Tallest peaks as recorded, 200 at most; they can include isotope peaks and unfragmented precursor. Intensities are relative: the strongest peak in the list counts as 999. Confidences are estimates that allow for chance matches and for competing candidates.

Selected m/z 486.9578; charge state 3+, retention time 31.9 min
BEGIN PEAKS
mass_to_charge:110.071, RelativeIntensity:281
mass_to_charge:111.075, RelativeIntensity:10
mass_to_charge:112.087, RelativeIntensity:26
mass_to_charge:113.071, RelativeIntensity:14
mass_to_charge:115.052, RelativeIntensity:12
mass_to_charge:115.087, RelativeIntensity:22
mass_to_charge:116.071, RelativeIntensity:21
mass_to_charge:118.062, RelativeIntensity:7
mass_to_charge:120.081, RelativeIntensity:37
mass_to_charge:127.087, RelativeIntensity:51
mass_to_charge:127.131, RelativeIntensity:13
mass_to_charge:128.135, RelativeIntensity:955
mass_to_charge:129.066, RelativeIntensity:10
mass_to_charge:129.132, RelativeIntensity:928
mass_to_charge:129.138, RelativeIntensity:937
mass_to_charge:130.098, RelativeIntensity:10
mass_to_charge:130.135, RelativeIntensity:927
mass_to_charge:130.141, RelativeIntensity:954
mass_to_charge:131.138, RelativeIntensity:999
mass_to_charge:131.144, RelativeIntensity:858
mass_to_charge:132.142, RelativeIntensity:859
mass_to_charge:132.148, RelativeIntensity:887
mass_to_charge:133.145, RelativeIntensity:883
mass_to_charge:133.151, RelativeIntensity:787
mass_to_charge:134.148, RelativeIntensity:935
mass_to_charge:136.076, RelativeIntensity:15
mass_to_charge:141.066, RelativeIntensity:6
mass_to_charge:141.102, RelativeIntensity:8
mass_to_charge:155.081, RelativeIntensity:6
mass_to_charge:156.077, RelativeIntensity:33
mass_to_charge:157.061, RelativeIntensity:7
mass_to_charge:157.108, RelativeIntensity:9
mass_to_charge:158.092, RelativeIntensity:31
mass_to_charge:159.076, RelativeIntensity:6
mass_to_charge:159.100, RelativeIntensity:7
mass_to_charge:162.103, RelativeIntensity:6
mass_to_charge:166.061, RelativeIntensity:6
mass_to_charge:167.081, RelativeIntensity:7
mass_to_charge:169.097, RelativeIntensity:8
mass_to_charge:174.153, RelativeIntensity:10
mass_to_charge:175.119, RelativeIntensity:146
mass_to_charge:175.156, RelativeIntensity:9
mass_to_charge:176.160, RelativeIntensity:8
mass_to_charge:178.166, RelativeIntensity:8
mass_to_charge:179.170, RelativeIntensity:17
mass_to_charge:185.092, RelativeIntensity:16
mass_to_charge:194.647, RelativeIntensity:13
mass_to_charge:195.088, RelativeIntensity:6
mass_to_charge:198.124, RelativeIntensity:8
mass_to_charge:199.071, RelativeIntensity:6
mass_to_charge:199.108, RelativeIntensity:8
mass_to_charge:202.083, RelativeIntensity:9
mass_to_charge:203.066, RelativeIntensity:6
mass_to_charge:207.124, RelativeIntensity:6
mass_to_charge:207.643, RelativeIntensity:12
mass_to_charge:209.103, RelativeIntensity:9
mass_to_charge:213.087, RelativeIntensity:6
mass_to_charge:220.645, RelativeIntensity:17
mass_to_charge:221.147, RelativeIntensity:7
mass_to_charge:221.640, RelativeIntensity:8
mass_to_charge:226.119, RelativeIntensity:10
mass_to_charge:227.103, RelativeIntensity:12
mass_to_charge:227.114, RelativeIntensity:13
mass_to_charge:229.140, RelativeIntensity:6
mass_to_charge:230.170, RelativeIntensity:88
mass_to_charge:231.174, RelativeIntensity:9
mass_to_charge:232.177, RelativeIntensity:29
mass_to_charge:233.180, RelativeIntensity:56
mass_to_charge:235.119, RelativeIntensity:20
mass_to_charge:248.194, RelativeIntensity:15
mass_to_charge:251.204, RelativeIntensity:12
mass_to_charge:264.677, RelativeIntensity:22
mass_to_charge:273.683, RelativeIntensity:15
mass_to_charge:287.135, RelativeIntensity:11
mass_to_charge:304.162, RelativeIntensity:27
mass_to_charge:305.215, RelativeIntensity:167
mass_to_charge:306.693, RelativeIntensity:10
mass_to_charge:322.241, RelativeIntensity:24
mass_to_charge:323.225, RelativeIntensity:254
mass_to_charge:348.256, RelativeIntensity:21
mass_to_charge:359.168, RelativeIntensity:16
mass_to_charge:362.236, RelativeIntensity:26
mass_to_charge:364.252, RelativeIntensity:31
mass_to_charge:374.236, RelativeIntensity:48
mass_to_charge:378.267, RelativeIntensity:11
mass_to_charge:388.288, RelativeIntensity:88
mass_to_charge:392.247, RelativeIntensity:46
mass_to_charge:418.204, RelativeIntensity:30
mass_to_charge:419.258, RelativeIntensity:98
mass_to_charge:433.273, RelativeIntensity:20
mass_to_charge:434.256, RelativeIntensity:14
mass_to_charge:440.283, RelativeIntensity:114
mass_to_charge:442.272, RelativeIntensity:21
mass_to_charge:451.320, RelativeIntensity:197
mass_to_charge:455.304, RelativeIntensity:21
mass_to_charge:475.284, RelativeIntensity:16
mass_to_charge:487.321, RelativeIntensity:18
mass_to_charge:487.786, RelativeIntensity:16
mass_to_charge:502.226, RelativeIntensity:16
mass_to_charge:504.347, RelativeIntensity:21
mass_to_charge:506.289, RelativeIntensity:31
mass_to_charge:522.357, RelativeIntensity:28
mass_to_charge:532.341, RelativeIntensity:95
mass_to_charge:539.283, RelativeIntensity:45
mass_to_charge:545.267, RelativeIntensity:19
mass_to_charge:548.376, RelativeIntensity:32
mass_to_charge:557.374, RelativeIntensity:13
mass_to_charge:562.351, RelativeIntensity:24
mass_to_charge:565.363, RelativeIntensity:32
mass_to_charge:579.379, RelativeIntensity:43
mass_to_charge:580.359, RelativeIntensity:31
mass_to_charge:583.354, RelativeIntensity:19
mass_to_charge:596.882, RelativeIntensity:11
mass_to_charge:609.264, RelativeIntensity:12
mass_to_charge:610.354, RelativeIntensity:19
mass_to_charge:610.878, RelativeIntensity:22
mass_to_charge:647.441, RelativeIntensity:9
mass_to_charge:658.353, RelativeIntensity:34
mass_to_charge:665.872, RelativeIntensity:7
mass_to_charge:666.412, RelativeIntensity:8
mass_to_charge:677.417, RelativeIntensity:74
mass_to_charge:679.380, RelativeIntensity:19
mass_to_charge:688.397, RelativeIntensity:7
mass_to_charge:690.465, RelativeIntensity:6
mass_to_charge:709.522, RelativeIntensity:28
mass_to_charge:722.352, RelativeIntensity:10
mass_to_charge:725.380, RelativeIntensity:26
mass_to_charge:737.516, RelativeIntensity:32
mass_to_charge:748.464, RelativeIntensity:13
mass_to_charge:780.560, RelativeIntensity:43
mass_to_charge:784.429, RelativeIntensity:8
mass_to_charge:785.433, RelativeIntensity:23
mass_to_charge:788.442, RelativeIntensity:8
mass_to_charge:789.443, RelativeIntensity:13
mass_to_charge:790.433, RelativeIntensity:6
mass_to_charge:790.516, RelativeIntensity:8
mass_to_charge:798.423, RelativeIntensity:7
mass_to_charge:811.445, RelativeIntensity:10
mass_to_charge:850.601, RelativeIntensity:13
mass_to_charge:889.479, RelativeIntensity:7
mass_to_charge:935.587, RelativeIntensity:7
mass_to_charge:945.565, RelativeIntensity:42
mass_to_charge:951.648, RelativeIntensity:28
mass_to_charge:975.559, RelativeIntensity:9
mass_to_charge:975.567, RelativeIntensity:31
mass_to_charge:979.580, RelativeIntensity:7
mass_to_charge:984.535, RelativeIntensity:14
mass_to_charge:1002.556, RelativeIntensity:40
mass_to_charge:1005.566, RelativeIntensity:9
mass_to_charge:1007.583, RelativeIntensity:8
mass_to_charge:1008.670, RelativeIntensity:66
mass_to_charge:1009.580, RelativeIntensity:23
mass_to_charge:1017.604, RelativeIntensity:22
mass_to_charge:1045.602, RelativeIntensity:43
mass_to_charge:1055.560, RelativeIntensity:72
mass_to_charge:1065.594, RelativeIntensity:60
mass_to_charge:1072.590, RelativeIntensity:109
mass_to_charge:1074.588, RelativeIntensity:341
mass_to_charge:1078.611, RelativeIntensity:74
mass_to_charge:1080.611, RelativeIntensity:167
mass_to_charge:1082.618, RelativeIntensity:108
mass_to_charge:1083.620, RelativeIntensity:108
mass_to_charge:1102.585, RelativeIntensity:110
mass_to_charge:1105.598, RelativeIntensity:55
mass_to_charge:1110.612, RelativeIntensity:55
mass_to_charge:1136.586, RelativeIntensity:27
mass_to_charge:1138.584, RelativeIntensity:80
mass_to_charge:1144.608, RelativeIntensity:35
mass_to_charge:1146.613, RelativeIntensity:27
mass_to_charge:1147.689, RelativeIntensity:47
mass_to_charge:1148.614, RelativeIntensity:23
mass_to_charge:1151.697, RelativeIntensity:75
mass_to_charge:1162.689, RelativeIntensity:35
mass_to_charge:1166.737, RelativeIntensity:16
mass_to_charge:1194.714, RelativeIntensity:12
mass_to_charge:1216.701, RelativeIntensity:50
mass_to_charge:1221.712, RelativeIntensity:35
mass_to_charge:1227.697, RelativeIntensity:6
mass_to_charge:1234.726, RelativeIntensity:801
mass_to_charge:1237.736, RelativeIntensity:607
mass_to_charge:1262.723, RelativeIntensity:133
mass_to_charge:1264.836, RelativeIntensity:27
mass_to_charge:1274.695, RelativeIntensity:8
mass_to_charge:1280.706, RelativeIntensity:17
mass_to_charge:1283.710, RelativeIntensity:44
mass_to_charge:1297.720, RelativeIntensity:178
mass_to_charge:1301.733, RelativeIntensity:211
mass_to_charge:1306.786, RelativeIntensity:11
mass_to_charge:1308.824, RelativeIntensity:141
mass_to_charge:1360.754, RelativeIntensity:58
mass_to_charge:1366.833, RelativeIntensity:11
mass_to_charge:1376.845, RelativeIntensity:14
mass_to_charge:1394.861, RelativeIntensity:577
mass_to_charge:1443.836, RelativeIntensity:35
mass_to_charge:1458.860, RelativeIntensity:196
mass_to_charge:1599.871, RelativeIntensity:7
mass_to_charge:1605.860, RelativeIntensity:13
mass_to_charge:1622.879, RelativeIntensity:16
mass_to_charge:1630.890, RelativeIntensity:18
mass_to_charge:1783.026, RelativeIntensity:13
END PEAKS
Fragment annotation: 175.119 -> y1 | 304.162 -> y2 | 609.264 -> y5 | 722.352 -> y6 | 737.516 -> b1 | 850.601 -> b2 | 951.648 -> b3 | 1008.670 -> b4 | 157.108 -> y1-H2O | 158.092 -> y1-NH3 | 287.135 -> y2-NH3 | 545.267 -> y5-CH4SO | 658.353 -> y6-CH4SO | 709.522 -> a1 | 1458.860 -> parent | 112.087 -> imm(R-NH3) | 305.215 -> cleaved tag | 127.131 -> reporter | 128.135 -> reporter | 129.132 -> reporter | 129.138 -> reporter | 130.135 -> reporter | 130.141 -> reporter | 131.138 -> reporter | 131.144 -> reporter | 132.142 -> reporter | 132.148 -> reporter | 133.145 -> reporter | 133.151 -> reporter | 134.148 -> reporter
Possible identities: {"[TMTpro]-K[TMTpro]LTGM[Oxidation]ER": "good"}
PTMs: a TMTpro tag on the N-terminus, a TMTpro tag on K1 and oxidation on M5
Error: -0.4 ppm
Bond coverage: 6 of 6
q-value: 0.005
From protein: Spectrin beta chain (Sptbn1, A6JQC5)
Residues: 997-1003
Taxon: Rattus norvegicus
Measured neutral mass: 1457.852 Da

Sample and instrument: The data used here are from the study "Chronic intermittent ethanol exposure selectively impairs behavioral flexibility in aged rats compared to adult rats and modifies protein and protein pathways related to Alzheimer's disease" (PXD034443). This sample is of Rattus norvegicus origin. Sample details: material: hippocampus; time: aged (70 weeks old at start); tmt mix: ethanol gavage and water gavage rats; fraction: 13. Enzyme used for proteolysis: trypsin. MS instrument: Q Exactive HF.